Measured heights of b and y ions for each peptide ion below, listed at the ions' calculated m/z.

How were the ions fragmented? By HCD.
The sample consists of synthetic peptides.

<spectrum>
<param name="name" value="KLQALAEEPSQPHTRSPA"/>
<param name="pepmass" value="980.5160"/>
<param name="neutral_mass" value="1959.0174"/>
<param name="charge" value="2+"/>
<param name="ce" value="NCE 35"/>
<mass>187.108 242.186 274.140 370.245 430.241 441.282 531.289 539.275 554.366 625.403 668.347 715.375 754.446 760.379 765.400 843.950 859.926 883.488 887.466 893.459 916.469 1077.544 1195.632 1206.586 1335.629 1406.666 1519.750 1590.787</mass>
<i>3 10 2 16 9 19 14 4 22 13 6 1 9 1 68 3 3 14 3 6 2 100 4 25 22 23 4 1</i>
<annotation>"y2" "b2" "y3" "b3" "y4" "b4" "y5" "y10 2+" "b5" "b6" "y6" "b13 2+" "b7" "y14 2+" "y7" "b15 2+" "y16 2+" "b8" "b16 2+" "y8" "y17 2+" "y10" "b11" "y11" "y12" "y13" "y14" "y15"</annotation>
</spectrum>

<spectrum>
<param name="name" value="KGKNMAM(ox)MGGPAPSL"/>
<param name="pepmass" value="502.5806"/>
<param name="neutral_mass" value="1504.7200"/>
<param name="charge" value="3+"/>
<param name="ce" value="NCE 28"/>
<mass>132.102 186.124 219.134 314.219 316.187 387.224 389.191 428.262 454.711 483.222 511.733 559.302 560.259 595.778 630.339 644.304 687.820 777.375 908.415 965.437 1022.458 1190.548</mass>
<i>22 1 13 1 67 1 1 1 1 1 20 1 9 100 2 4 16 2 1 1 4 1</i>
<annotation>"y1" "b2" "y2" "b3" "y3" "y4" "b7 2+" "b4" "b8 2+" "b9 2+" "b10 2+" "b5" "b11 2+" "b12 2+" "b6" "b13 2+" "b14 2+" "b7" "b8" "b9" "b10" "b12"</annotation>
</spectrum>

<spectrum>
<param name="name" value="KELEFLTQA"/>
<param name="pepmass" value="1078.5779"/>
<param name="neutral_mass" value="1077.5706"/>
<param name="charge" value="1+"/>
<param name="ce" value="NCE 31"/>
<mass>371.229 500.271 647.340 760.424 861.472 989.530</mass>
<i>26 34 66 100 44 35</i>
<annotation>"b3" "b4" "b5" "b6" "b7" "b8"</annotation>
</spectrum>

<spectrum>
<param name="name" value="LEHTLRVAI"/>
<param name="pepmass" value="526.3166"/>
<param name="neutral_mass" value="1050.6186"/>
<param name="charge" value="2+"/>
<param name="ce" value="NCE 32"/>
<mass>132.102 203.139 243.134 375.716 380.193 405.253 425.251 458.309 460.769 469.775 481.241 571.393 672.440 750.426 809.499 920.531 938.542</mass>
<i>8 4 9 13 16 100 7 8 27 19 4 28 70 6 43 6 8</i>
<annotation>"y1" "y2" "b2" "b6 2+" "b3" "y7 2+" "b7 2+" "y4" "b8 2+" "y8 2+" "b4" "y5" "y6" "b6" "y7" "b8" "y8"</annotation>
</spectrum>

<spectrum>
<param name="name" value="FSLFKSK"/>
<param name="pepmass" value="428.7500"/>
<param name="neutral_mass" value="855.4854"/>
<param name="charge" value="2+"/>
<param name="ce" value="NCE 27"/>
<mass>147.113 234.145 235.108 255.158 311.700 348.192 355.216 362.240 495.260 509.308 622.392 709.424</mass>
<i>5 15 43 1 13 6 16 19 1 57 89 100</i>
<annotation>"y1" "y2" "b2" "y4 2+" "y5 2+" "b3" "y6 2+" "y3" "b4" "y4" "y5" "y6"</annotation>
</spectrum>

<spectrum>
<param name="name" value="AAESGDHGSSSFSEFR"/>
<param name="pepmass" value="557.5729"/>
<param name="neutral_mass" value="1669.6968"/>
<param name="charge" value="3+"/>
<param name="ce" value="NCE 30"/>
<mass>143.081 175.119 226.119 272.124 322.187 343.169 451.230 538.262 570.757 656.781 685.330 700.297 764.819 800.337 946.427 1003.448</mass>
<i>55 19 18 11 29 6 7 32 30 23 18 100 89 45 9 23</i>
<annotation>"b2" "y1" "y3 2+" "b3" "y2" "y5 2+" "y3" "y4" "y10 2+" "y12 2+" "y5" "y13 2+" "y14 2+" "y15 2+" "y8" "y9"</annotation>
</spectrum>

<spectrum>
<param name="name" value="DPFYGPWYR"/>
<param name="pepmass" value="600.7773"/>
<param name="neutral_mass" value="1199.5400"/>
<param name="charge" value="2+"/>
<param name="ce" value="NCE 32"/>
<mass>175.119 213.087 311.161 338.182 339.672 360.155 421.203 494.737 523.219 524.262 543.264 580.240 621.314 678.336 841.399 988.468 1085.520</mass>
<i>9 27 2 4 1 31 1 1 3 2 5 3 22 100 77 36 1</i>
<annotation>"y1" "b2" "y4 2+" "y2" "y5 2+" "b3" "y6 2+" "y7 2+" "b4" "y3" "y8 2+" "b5" "y4" "y5" "y6" "y7" "y8"</annotation>
</spectrum>

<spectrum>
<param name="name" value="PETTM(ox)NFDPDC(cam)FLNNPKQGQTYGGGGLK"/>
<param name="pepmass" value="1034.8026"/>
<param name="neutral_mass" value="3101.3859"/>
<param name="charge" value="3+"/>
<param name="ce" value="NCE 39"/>
<mass>147.113 227.103 260.197 317.218 328.150 374.240 431.261 488.283 576.233 645.844 651.346 690.276 752.394 837.345 880.452 937.474 952.372 1065.532 1076.018 1193.627 1290.680 1404.723 1518.766</mass>
<i>42 100 11 24 50 31 43 95 12 9 53 11 47 8 10 75 40 29 9 13 55 14 11</i>
<annotation>"y1" "b2" "y2" "y3" "b3" "y4" "y5" "y6" "b5" "y13 2+" "y7" "b6" "y8" "b7" "y9" "y10" "b8" "y11" "y20 2+" "y12" "y13" "y14" "y15"</annotation>
</spectrum>

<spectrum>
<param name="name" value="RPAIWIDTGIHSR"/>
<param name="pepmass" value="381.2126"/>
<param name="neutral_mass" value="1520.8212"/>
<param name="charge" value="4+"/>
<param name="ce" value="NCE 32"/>
<mass>175.119 200.109 254.161 256.651 262.151 285.161 312.684 325.198 335.685 393.199 399.210 438.282 449.741 512.294 569.315 624.362 670.363 785.390 898.474</mass>
<i>16 23 15 6 25 18 3 100 35 26 61 80 8 13 52 31 46 64 9</i>
<annotation>"y1" "y3 2+" "b2" "y4 2+" "y2" "y5 2+" "b5 2+" "b3" "y6 2+" "y7 2+" "y3" "b4" "y8 2+" "y4" "y5" "b5" "y6" "y7" "y8"</annotation>
</spectrum>

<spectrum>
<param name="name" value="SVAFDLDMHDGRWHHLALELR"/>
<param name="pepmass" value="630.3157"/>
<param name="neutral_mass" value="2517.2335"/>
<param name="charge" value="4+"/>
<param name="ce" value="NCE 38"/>
<mass>175.119 187.108 258.145 288.203 417.246 426.259 494.788 530.330 547.290 590.970 601.367 629.313 665.878 667.008 694.389 705.350 714.451 748.351 751.902 754.373 778.052 820.432 851.510 885.952 943.466 988.569 1000.008 1057.521 1174.648</mass>
<i>49 100 22 94 11 28 5 11 14 21 56 13 3 20 82 23 50 5 42 18 22 43 31 39 40 7 18 25 6</i>
<annotation>"y1" "b2" "b3" "y2" "y3" "y7 2+" "y8 2+" "y4" "y13 3+" "y14 3+" "y5" "y15 3+" "y10 2+" "y16 3+" "y11 2+" "y17 3+" "y6" "b7" "y12 2+" "y18 3+" "y19 3+" "y13 2+" "y7" "y14 2+" "y15 2+" "y8" "y16 2+" "y17 2+" "y9"</annotation>
</spectrum>